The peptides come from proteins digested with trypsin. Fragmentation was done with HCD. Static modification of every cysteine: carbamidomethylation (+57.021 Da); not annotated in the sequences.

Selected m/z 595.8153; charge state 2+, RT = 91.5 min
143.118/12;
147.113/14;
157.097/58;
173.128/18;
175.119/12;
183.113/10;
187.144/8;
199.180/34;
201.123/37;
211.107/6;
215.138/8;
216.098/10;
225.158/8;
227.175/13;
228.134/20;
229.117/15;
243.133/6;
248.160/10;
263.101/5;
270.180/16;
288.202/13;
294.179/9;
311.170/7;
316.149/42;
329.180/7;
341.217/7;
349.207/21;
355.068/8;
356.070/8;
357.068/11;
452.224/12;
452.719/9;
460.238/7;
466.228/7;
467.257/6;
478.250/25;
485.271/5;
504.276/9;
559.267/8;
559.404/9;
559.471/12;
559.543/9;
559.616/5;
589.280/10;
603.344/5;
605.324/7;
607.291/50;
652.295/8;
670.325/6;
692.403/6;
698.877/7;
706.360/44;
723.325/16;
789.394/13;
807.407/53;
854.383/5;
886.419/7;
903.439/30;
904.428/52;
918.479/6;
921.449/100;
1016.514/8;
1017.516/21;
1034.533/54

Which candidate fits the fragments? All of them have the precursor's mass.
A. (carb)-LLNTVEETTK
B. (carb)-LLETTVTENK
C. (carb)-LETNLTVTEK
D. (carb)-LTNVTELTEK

A, which is (carb)-LLNTVEETTK.

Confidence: 99%
Assignments: 147.11 (y_1+), 157.10 (b_1+), 173.13 (int(TV-CO)), 183.11 (int(TV-H2O)), 201.12 (int(TV)), 211.11 (int(VE-H2O)), 216.10 (int(NT)), 228.13 (int(LN)), 229.12 (int(VE)), 248.16 (y_2+), 270.18 (b_2+), 311.17 (int(LNT-H2O)), 329.18 (int(LNT)), 349.21 (y_3+), 452.22 (y_8-H2O++), 452.72 (y_8-NH3++), 460.24 (y_4-H2O+), 467.26 (b_4-H2O+), 478.25 (y_4+), 485.27 (b_4+), 589.28 (y_5-H2O+), 607.29 (y_5+), 706.36 (y_6+), 789.39 (y_7-H2O+), 807.41 (y_7+), 903.44 (y_8-H2O+), 904.43 (y_8-NH3+), 921.45 (y_8+), 1016.51 (y_9-H2O+), 1017.52 (y_9-NH3+), 1034.53 (y_9+)